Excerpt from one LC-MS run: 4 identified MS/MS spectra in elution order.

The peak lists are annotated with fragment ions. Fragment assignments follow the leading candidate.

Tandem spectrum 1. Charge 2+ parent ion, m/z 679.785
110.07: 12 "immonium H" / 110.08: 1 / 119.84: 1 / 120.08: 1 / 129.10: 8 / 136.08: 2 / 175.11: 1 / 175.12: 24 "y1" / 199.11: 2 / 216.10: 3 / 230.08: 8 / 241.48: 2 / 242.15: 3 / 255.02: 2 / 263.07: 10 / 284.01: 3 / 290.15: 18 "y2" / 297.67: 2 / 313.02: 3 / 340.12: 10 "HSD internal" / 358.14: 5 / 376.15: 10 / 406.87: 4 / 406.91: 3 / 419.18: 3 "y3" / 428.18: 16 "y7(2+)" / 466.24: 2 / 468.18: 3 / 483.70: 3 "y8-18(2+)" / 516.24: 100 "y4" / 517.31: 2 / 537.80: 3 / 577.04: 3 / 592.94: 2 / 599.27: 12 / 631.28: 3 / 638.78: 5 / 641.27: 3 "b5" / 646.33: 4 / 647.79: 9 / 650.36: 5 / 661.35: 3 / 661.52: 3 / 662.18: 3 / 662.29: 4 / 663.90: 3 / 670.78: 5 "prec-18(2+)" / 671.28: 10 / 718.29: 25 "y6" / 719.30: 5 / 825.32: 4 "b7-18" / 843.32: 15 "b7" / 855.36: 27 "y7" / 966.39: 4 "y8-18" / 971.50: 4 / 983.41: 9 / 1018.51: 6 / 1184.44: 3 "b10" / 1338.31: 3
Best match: C[Carbamidomethyl]TLQ[Deamidated]HSDPEDR
ID confidence: 0.99
Intensity explained: 61%
Source protein: Cysteine-rich secretory protein 2 (CRISP2, P16562)
Residues: 78-88

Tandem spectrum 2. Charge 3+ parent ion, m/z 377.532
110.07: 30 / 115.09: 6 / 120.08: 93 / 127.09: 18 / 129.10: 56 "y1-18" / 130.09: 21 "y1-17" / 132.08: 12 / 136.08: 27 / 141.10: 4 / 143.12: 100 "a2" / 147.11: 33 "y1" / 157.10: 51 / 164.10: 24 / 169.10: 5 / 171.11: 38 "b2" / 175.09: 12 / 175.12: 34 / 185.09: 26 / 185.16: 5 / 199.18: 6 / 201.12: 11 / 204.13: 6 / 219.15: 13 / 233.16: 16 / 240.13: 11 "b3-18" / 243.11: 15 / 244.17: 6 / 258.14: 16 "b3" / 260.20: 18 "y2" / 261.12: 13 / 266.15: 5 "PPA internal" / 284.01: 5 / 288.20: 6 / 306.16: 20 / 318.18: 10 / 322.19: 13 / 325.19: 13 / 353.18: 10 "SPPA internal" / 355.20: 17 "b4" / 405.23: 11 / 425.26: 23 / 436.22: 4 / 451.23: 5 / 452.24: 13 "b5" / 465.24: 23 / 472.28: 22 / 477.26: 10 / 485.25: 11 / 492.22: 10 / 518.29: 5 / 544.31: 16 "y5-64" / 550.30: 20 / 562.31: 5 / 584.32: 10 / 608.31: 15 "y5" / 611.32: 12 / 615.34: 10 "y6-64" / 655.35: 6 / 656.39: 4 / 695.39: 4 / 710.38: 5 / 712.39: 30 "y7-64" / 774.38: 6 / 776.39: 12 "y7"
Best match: AVSPPASNM[Oxidation]LK
ID confidence: 0.90
Intensity explained: 38%
Source protein: Cysteine-rich secretory protein 2 (CRISP2, P16562)
Residues: 50-60

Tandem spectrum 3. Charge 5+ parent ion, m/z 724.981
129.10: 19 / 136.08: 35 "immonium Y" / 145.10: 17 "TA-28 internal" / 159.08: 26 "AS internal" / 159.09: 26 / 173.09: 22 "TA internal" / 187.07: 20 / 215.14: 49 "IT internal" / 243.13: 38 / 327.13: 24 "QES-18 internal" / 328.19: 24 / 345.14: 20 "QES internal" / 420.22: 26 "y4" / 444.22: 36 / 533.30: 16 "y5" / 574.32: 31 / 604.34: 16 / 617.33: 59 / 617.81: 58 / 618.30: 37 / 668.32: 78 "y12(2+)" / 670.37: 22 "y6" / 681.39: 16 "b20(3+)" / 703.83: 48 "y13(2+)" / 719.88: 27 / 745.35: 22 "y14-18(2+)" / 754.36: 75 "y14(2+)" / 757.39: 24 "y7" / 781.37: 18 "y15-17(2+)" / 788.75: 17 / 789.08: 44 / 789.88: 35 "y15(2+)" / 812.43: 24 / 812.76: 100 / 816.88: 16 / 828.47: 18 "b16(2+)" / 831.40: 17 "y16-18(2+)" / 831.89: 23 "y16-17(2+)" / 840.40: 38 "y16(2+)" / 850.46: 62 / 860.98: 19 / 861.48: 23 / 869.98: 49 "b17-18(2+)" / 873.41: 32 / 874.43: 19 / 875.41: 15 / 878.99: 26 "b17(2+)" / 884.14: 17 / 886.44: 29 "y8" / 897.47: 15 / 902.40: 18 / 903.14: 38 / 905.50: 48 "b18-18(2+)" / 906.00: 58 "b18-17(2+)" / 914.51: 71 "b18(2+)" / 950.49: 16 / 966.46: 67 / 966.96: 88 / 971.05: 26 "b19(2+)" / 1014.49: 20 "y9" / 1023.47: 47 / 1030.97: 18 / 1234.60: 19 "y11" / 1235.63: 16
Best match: KLHGLQAILVHEASGTTAITATATGYQESHLSSAR as its M+1 isotope
ID confidence: 0.90
Intensity explained: 48%
Source protein: Nuclear pore membrane glycoprotein 210 (NUP210, Q8TEM1)
Residues: 838-872

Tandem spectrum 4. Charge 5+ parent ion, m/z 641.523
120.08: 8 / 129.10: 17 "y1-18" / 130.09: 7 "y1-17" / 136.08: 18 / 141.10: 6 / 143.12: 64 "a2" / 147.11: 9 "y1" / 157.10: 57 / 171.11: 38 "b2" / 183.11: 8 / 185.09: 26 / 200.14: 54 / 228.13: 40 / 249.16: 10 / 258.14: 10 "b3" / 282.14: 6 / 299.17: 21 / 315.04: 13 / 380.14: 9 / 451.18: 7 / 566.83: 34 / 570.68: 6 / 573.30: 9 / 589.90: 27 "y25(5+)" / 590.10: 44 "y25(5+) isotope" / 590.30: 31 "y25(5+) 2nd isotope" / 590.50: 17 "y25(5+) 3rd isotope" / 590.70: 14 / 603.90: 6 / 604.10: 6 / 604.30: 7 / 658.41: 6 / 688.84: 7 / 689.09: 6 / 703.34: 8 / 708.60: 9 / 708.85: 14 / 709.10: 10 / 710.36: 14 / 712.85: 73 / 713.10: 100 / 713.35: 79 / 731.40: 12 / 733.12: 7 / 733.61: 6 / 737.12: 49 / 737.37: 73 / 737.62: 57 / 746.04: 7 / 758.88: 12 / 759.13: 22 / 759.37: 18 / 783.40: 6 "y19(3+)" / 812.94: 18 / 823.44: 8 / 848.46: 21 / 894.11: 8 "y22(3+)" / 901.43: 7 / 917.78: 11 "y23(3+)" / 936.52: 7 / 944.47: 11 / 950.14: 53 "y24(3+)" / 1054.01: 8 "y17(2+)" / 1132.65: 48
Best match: AVSPPASNMLKMEWSREVTTNAQRWANK as its M+1 isotope
ID confidence: 0.90
Intensity explained: 25%
Source protein: Cysteine-rich secretory protein 2 (CRISP2, P16562)
Residues: 50-77

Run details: The origin of the sample is Homo sapiens. Enzymatic digestion was performed using trypsin. Peptide fragmentation: HCD.